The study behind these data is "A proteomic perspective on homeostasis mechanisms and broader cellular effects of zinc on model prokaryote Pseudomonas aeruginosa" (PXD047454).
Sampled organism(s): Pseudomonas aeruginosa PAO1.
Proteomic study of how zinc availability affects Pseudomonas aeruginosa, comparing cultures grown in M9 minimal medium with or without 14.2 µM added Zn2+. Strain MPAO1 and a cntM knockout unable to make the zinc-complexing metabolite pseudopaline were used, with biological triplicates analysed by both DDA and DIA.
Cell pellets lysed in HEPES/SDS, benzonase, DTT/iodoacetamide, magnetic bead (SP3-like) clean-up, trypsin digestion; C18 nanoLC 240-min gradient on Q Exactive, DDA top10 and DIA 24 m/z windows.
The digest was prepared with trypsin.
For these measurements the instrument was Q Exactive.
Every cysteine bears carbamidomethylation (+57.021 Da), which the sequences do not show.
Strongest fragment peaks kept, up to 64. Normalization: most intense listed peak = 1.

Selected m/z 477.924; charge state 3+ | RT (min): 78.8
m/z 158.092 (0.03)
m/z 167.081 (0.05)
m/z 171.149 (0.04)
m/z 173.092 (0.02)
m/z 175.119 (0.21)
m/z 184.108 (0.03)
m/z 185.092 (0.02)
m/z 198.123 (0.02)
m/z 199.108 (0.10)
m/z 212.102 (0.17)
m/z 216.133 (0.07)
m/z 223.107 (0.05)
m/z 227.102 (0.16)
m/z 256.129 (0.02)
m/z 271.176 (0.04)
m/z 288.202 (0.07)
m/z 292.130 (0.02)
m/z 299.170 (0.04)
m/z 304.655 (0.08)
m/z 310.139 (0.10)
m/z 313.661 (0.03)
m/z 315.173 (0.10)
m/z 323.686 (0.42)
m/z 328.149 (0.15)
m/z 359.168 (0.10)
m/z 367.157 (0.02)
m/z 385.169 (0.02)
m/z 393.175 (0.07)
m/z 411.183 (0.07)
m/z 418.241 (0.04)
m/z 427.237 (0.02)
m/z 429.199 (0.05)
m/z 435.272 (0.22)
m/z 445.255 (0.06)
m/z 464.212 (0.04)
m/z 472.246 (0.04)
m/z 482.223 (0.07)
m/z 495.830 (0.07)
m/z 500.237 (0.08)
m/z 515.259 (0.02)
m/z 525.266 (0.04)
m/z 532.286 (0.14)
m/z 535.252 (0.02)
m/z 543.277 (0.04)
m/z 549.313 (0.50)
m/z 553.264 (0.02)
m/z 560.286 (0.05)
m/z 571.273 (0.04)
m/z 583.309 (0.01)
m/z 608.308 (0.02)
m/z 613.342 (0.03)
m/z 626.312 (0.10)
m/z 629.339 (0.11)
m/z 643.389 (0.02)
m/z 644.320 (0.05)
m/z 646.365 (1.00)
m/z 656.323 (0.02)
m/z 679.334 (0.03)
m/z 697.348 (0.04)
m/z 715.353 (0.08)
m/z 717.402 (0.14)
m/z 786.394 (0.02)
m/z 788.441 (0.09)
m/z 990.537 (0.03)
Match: SKPETTAAPNFLR
Reliability: 99%
Close rivals: n/a
Mods: none | Elemental formula: C63H102N18O20 | Calculated mass: 1430.7518 Da | Intensity explained: 82% | Cleavages seen: 11 of 12 | Protein: Glutamine--tRNA ligase (glnS, Q9I2U8) | Residues: 2-14 | Taxon: Pseudomonas aeruginosa | Neutral mass: 1430.750 Da | Residues whose order the peaks leave open: S1-K2
Peak labels:
y1: 175.119
y2: 288.202
y3: 435.272
y4: 549.313
y5: 646.365
y5++: 323.686
y6: 717.402
y7: 788.441
y9: 990.537
y10++: 560.286
b2: 216.133
b5: 543.277
b6: 644.320
b7: 715.353
b8: 786.394
y1-NH3: 158.092
y2-NH3: 271.176
y3-NH3: 418.241
y4-NH3: 532.286
y5-NH3++: 315.173
b2-H2O: 198.123
b2-NH3: 199.108
b5-H2O: 525.266
b6-H2O: 626.312
b6-H2O++: 313.661
b7-H2O: 697.348
precursor-NH3+++: 472.246
internal TA: 173.092
internal PN-CO: 184.108
internal PN: 212.102
internal PE: 227.102
internal PET-H2O: 310.139
internal PET: 328.149
internal PNF: 359.168
internal PETT: 429.199
internal PETTA: 500.237
internal PETTAA: 571.273